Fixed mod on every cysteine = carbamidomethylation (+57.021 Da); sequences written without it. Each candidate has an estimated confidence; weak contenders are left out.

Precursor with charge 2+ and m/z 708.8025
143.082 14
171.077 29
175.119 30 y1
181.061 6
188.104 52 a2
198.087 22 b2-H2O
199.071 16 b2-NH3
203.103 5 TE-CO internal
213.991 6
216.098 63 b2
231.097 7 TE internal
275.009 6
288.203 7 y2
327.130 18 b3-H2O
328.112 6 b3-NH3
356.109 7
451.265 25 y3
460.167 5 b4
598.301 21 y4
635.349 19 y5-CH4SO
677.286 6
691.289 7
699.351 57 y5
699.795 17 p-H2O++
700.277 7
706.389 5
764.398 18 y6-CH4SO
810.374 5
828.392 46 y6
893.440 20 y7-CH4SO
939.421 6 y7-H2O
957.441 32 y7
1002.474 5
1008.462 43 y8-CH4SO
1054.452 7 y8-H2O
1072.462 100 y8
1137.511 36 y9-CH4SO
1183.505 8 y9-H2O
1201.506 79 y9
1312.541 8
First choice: NTEDEETM[Oxidation]YLR
Estimated probability: 0.99
PTMs: oxidation on M8
Chemical formula: C57H89N15O25S
Theoretical neutral mass: 1415.5875 Da
Precursor error: +2.1 ppm
Share of listed intensity explained: 87%
Protein: STING ER exit protein (STEEP1, Q9H5V9)
Precursor neutral mass: 1415.590 Da

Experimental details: Material from Homo sapiens was analysed. These are HCD spectra.